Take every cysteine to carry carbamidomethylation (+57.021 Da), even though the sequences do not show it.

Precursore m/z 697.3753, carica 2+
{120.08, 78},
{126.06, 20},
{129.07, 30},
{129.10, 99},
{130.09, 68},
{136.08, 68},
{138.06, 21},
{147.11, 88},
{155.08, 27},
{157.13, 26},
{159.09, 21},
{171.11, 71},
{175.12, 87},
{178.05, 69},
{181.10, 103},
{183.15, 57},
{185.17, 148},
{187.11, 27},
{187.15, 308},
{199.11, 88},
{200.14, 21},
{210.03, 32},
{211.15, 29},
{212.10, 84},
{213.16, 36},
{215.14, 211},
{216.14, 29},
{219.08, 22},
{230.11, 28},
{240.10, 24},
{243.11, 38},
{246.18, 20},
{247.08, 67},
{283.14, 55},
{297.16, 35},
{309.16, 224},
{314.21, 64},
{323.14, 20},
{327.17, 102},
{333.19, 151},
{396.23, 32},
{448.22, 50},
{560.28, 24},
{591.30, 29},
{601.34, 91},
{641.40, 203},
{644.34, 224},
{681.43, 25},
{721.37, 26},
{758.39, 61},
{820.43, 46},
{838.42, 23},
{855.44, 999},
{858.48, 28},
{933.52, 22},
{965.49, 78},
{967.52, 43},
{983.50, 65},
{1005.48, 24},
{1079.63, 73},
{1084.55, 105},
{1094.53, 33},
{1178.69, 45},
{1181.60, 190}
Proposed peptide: VLPTQPNPVDASR - high
Theoretical neutral mass: 1392.7361 Da
Precursor error: -0.1 ppm
Explained intensity: 57%
Bonds covered: 9 of 12
Protein: ER membrane protein complex subunit 1 (EMC1, Q8N766)
Residues: 276-288
Taxon: Homo sapiens
Residues whose order the peaks leave open: V1-L2, P8-V9, A11-S12
Annotated peaks:
| m/z | ion |
|---|---|
| 171.11 | internal-PT-CO |
| 175.12 | y1 |
| 181.10 | internal-PT-H2O |
| 183.15 | internal-LP-CO |
| 185.17 | a2 |
| 199.11 | internal-PT |
| 211.15 | internal-LP |
| 212.10 | internal-PN |
| 213.16 | b2 |
| 230.11 | internal-TQ |
| 309.16 | internal-PNP |
| 327.17 | internal-PTQ |
| 333.19 | y3 |
| 448.22 | y4 |
| 591.30 | y11++ |
| 644.34 | y6 |
| 758.39 | y7 |
| 838.42 | y8-NH3 |
| 855.44 | y8 |
| 965.49 | y9-H2O |
| 983.50 | y9 |
| 1084.55 | y10 |
| 1181.60 | y11 |

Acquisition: The sample was taken from Homo sapiens. The sample: strain: Jurkat clone E6-1; material: cells; medium: RPMI-1640 with 10% FBS. Cleavage enzyme: trypsin. Analysis was carried out on Q Exactive. Fragments with a clear isotope pattern were recalculated as singly charged ions.